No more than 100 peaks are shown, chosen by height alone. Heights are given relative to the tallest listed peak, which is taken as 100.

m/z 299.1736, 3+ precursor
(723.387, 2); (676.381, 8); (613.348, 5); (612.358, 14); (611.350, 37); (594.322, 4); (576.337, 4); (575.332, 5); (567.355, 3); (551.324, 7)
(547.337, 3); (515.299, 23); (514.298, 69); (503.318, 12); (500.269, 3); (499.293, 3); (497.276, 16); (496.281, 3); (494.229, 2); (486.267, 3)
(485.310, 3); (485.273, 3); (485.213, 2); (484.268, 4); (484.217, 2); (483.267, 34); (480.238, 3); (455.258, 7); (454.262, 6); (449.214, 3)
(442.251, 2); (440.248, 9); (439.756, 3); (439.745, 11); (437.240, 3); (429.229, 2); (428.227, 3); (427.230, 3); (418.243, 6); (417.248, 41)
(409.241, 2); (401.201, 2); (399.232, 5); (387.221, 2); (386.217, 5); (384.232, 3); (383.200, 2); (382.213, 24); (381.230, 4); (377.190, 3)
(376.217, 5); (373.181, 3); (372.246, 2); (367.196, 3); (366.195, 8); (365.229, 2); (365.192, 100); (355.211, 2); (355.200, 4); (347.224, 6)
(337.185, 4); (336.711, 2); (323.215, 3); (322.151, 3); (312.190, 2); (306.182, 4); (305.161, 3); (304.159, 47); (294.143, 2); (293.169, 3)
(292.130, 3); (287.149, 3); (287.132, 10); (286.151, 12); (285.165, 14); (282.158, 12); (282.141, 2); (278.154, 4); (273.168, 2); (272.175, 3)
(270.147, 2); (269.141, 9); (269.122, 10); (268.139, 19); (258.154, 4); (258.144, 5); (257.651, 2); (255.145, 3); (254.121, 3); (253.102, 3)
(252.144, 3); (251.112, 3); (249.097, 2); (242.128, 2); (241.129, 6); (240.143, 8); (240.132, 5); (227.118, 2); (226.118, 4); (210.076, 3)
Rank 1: QRPPLER
Match confidence: near certain
Modified residues: none | Theoretical neutral mass: 894.5035 Da | Error: -5.1 ppm | Share of listed intensity explained: 60% | Backbone bonds with an ion: 5 of 6 | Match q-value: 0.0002 | Protein: RNA-binding protein FXR2 (FXR2, P51116) | Position in protein: 624-630 | Organism: Homo sapiens | Residues whose order the peaks leave open: E6-R7
Peak labels:
m/z 304.159: y(2)
m/z 417.248: y(3)
m/z 514.298: y(4)
m/z 257.651: y(4)²⁺
m/z 611.350: y(5)
m/z 306.182: y(5)²⁺
m/z 384.232: y(6)²⁺
m/z 285.165: b(2)
m/z 382.213: b(3)
m/z 240.143: b(4)²⁺
m/z 286.151: y(2)-H2O
m/z 287.132: y(2)-NH3
m/z 399.232: y(3)-H2O
m/z 496.281: y(4)-H2O
m/z 497.276: y(4)-NH3
m/z 594.322: y(5)-NH3
m/z 268.139: b(2)-NH3
m/z 365.192: b(3)-NH3
m/z 575.332: b(5)-NH3
m/z 293.169: prec-H2O³⁺
m/z 437.240: internal PPLE
m/z 305.161: y(2) 13C
m/z 366.195: b(3)-NH3 13C
m/z 367.196: b(3)-NH3 13C2
m/z 515.299: y(4) 13C
m/z 576.337: b(5)-NH3 13C
m/z 612.358: y(5) 13C

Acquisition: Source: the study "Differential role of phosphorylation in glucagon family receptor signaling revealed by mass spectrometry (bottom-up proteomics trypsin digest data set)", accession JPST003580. The sample comes from Homo sapiens. The sample: strain: FreeStyle 293-F; material: cells; treatment: biotinylated GCGR antagonist; dose: 1 µM; time: 10 min. The digestion used trypsin.